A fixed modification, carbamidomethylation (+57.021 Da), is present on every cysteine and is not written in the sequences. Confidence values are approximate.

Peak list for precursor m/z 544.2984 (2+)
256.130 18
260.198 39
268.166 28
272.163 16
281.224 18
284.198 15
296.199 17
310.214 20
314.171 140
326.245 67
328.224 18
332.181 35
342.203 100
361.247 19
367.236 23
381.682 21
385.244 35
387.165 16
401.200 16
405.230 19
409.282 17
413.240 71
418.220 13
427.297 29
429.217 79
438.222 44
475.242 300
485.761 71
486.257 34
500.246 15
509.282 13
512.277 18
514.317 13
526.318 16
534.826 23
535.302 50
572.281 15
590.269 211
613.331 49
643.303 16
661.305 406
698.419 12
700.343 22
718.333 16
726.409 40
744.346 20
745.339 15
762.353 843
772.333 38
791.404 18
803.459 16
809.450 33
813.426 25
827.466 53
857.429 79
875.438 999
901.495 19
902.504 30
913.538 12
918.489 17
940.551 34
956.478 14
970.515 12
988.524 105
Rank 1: VLLTADGGWR (very high)
Molecular formula: C49H78N14O14; Intensity explained: 73%; Protein's organism: Myxococcus xanthus
Labelled peaks:
256.130 18 none
260.198 39 none
268.166 28 none
272.163 16 none
281.224 18 none
284.198 15 none
296.199 17 none
310.214 20 internal-LLT-H2O
314.171 140 none
326.245 67 b3
328.224 18 internal-LLT
332.181 35 none
342.203 100 none
361.247 19 none
367.236 23 none
381.682 21 y7^2+
385.244 35 none
387.165 16 none
401.200 16 none
405.230 19 none
409.282 17 b4-H2O
413.240 71 none
418.220 13 y3
427.297 29 b4
429.217 79 y8-H2O^2+
438.222 44 y8^2+
475.242 300 y4
485.761 71 y9-H2O^2+
486.257 34 y9-NH3^2+
500.246 15 none
509.282 13 none
512.277 18 none
514.317 13 none
526.318 16 none
534.826 23 none
535.302 50 none
572.281 15 none
590.269 211 y5
613.331 49 none
643.303 16 none
661.305 406 y6
698.419 12 none
700.343 22 none
718.333 16 none
726.409 40 none
744.346 20 y7-H2O
745.339 15 none
762.353 843 y7
772.333 38 none
791.404 18 none
803.459 16 none
809.450 33 none
813.426 25 none
827.466 53 none
857.429 79 y8-H2O
875.438 999 y8
901.495 19 none
902.504 30 none
913.538 12 none
918.489 17 none
940.551 34 none
956.478 14 none
970.515 12 y9-H2O
988.524 105 y9

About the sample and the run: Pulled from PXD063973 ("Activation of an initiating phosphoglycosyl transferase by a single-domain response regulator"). organism=Myxococcus xanthus DK 1622. Experimental condition: strain: DK1622 background; material: cells. Proteins were digested with trypsin. Instrument: Orbitrap Exploris 480 (fragmentation by HCD).